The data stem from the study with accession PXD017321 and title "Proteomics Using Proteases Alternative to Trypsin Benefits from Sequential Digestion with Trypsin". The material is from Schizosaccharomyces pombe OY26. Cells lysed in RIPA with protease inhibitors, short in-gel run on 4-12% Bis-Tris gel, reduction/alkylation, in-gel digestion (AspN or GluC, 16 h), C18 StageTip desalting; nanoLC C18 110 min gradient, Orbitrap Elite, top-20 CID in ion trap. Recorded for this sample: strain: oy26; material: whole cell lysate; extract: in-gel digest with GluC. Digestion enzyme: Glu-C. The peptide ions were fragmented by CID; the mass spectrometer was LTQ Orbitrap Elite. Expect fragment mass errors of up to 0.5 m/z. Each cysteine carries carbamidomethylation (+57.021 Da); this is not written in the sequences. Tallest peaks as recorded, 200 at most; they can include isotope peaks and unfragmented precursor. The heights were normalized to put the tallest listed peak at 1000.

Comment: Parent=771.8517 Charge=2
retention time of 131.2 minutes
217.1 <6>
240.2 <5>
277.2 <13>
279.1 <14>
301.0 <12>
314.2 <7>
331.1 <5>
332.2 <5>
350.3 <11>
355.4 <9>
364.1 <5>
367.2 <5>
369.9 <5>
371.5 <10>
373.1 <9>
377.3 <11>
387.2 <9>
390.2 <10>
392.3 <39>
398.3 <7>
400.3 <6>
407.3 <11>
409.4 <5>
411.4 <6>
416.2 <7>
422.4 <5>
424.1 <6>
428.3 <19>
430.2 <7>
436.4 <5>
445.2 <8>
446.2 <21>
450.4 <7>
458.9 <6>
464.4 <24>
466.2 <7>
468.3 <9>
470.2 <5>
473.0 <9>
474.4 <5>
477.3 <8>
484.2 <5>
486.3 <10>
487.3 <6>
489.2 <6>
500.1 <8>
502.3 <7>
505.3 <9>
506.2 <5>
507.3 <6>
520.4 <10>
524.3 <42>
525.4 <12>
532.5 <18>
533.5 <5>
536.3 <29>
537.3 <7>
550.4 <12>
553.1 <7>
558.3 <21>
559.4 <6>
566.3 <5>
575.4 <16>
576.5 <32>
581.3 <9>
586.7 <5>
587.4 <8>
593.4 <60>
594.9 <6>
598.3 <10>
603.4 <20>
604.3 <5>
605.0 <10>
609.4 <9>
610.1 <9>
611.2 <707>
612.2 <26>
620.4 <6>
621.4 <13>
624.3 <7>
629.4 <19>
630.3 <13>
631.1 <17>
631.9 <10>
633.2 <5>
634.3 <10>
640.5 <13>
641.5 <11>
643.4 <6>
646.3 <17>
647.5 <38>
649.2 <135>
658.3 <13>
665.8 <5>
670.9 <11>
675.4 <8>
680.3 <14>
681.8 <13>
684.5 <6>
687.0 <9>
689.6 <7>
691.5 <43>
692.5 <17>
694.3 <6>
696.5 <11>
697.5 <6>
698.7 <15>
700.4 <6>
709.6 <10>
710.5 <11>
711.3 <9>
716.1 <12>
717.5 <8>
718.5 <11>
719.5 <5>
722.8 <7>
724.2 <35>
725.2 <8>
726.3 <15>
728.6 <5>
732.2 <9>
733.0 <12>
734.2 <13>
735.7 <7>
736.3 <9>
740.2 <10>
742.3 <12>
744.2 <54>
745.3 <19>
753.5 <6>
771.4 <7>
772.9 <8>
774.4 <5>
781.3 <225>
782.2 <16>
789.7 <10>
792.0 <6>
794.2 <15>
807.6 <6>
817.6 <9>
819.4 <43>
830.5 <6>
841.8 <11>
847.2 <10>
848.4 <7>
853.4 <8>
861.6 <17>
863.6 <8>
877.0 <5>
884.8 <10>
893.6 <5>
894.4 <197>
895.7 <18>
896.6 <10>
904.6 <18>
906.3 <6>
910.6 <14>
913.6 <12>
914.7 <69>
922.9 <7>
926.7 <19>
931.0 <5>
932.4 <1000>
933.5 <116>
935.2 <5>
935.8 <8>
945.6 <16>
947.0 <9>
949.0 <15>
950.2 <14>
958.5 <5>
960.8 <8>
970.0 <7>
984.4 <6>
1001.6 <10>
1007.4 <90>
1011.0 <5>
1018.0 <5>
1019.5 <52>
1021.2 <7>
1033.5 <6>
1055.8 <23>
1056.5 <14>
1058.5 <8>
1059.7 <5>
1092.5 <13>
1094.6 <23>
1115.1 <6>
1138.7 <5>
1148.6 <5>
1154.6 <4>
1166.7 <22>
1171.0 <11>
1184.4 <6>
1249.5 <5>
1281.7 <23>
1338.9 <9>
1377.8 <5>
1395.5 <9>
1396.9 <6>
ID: AADDYLLGLSFDGGE (99%)
Modified residues: none; Monoisotopic mass: 1541.6886 Da; Mass error: +0.2 ppm; Explained intensity: 62%; Bonds covered: 8 of 14; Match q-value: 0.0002; Source protein: Uncharacterized serine-rich protein C1E8.05 (SPBC1E8.05, O42970)
Fragment ions: [(932.4, "b9"), (611.2, "y6"), (781.3, "y8"), (894.4, "y9"), (649.2, "b6"), (933.5, "b9 M+1"), (1007.4, "y10"), (593.4, "y6-H2O"), (744.2, "b7-H2O"), (1019.5, "b10"), (819.4, "b8"), (524.3, "y5"), (724.2, "y7"), (536.3, "b5"), (612.2, "y6 M+1"), (1281.7, "b12"), (1166.7, "b11"), (745.3, "b7-H2O M+1"), (782.2, "y8 M+1"), (525.4, "y5 M+1"), (725.2, "y7 M+1"), (537.3, "b5 M+1")]